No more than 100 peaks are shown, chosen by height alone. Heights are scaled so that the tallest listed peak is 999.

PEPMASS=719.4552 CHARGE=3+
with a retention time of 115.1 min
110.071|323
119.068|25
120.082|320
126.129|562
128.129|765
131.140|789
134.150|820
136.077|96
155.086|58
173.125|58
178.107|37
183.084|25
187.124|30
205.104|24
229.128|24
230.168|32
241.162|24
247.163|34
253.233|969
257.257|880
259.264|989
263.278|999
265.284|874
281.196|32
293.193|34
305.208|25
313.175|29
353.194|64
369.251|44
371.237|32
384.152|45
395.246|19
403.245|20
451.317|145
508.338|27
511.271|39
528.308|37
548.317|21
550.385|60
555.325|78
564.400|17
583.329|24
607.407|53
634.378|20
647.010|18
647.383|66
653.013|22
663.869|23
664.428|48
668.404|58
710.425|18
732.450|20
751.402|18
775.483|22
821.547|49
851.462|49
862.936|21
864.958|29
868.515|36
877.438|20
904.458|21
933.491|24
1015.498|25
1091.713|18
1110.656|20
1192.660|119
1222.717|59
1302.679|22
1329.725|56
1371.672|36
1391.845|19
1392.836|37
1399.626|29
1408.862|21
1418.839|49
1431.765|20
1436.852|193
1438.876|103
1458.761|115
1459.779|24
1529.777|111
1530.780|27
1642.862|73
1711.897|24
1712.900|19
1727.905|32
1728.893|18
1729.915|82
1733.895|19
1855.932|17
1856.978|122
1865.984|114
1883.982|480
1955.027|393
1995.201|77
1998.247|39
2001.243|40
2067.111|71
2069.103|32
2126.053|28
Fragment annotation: 451.317 y1 +K(+304.21), 508.338 y2 +G, 607.407 y3 +V, 821.547 y5 +TI, 710.425 y10^2, 555.325 b4^2, 1222.717 b5 +L, 668.404 b6^2 +I, 1436.852 b7 +T, 775.483 b8^2 +I, 1418.839 b7-18, 1408.862 a7, 126.129 reporter, 128.129 reporter, 131.140 reporter, 134.150 reporter
Rank 1: (+304.21)-K(+304.21)EQDLITIVGK(+304.21) (very likely)
Modified residues: a TMTpro tag on the N-terminus, a TMTpro tag on K1 and a TMTpro tag on K11 | Elemental formula: C79[13C]21H173N17[15N]6O27 | Calculated mass: 2155.3398 Da | Precursor error: +1.8 ppm | Matched intensity: 29% | Cleavages seen: 8 of 10 | Protein: Vigilin (Hdlbp, G3H4V0) | Position in protein: 769-779 | Observed mass: 2155.344 Da | Cleavage: one end was not made by the enzyme

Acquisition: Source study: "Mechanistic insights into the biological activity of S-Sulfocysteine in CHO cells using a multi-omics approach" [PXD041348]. The sample was taken from Cricetulus griseus. Conditions of this sample: run type: fraction series; strain: CHO-K1 GS; material: cells; extract: tryptic peptides, high pH reversed-phase fraction; fraction: fraction 3. For digestion, trypsin was used. The mass spectrometer used for acquisition was timsTOF Pro.